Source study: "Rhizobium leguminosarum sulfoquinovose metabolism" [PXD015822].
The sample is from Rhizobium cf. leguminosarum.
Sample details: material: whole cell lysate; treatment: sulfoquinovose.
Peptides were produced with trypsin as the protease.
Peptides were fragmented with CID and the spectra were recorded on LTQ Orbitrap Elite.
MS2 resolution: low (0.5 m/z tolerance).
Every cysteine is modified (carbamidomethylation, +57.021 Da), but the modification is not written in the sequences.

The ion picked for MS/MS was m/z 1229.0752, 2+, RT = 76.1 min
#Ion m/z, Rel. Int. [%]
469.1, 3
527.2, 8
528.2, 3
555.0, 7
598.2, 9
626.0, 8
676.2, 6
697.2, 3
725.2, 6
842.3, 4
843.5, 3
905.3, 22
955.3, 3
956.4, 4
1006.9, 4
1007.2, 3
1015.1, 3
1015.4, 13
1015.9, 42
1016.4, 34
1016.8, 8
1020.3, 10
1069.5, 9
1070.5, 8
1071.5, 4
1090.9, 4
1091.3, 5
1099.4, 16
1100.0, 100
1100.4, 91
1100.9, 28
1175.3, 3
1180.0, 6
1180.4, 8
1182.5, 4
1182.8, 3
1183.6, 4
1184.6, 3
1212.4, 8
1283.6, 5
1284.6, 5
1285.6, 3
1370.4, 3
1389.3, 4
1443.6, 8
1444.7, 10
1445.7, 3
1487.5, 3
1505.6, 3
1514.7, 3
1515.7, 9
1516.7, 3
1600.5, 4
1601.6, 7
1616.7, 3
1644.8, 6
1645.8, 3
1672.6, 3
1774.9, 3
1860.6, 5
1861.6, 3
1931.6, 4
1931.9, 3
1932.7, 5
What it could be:
1. VCPAPCEEACTLNLEDAPVAIK 0.90
PTMs: only the fixed ones
Calculated mass: 2456.1386 Da
Precursor mass error: -1.1 ppm
Explained intensity: 34%
Backbone bonds with an ion: 11 of 21
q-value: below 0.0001
Observed mass: 2456.136 Da
Annotated peaks: y5 527.2, y6 598.2, y8 842.3, y9 955.3, y10 1069.5, y11 1182.5, y12 1283.6, y13 1443.6, y14 1514.7, y18++ 1015.9, y20++ 1100.0, b12-H2O 1370.4, y5 isotope 528.2, y10 isotope 1070.5, y12 isotope 1284.6